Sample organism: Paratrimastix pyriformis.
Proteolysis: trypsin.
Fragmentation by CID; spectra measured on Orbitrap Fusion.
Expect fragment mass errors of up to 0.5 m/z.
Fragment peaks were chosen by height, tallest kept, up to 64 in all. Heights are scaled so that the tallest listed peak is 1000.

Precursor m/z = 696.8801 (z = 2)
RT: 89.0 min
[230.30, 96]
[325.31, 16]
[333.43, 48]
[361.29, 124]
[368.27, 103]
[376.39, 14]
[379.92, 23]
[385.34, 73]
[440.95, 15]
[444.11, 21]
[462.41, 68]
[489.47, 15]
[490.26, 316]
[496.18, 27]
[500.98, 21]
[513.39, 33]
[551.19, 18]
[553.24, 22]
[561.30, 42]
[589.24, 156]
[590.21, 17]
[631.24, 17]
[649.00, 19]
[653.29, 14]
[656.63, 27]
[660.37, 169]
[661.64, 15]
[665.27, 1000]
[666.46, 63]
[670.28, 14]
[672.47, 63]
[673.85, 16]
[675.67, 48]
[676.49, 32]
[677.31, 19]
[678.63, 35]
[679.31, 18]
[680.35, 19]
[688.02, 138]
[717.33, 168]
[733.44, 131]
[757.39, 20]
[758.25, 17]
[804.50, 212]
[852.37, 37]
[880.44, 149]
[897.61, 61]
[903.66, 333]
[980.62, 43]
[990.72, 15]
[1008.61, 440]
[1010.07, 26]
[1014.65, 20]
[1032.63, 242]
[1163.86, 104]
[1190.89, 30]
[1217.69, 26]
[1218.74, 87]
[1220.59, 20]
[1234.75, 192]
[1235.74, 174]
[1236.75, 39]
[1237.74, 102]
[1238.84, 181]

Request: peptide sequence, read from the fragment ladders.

The precursor has m/z 696.8801 and charge 2+, which gives a neutral mass of 1391.746 Da.

For the y series, read from the C-terminus and start from water plus a proton (19.018):
y? 385.34: +366.32 = an open gap
y? 513.39: +128.05 = Q
y? 733.44: +220.05 = perhaps G + Y (order unknown)
y? 804.50: +71.06 = A
y? 903.66: +99.16 = V
y? 1032.63: +128.97 = E
MH+ minus the last y ion: 360.12 = M with the terminal +229.16

The b series is read from the N-terminus and starts from a proton (1.007):
b1 361.29: +360.28 = M with the terminal +229.16
b2 490.26: +128.97 = E
b3 589.24: +98.98 = V
b4 660.37: +71.13 = A
b5 717.33: +56.96 = G
b6 880.44: +163.11 = Y
b7 1008.61: +128.17 = Q
b9 1218.74: +210.13 = perhaps L/I + P (order unknown)
From the last b ion to the whole peptide (MH+, less water): 156.00 = R

Result: (tmt)-MEVAGYQ[210.13 Da]R, incomplete where a mass is shown.

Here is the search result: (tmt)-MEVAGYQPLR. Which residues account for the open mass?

210.13 Da is PL, whose residues add up to 210.137.
Calculated mass 1391.743 Da; observed 1391.746 Da.

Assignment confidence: confident
Peak labels:
- 385.34: y3
- 513.39: y4
- 733.44: y6
- 804.50: y7
- 903.66: y8
- 1032.63: y9
- 361.29: b1
- 490.26: b2
- 589.24: b3
- 660.37: b4
- 717.33: b5
- 880.44: b6
- 1008.61: b7
- 1218.74: b9
- 368.27: y3-NH3
- 462.41: a2
- 561.30: a3
- 980.62: a7
- 688.02: p-H2O 2+
- 590.21: b3 13C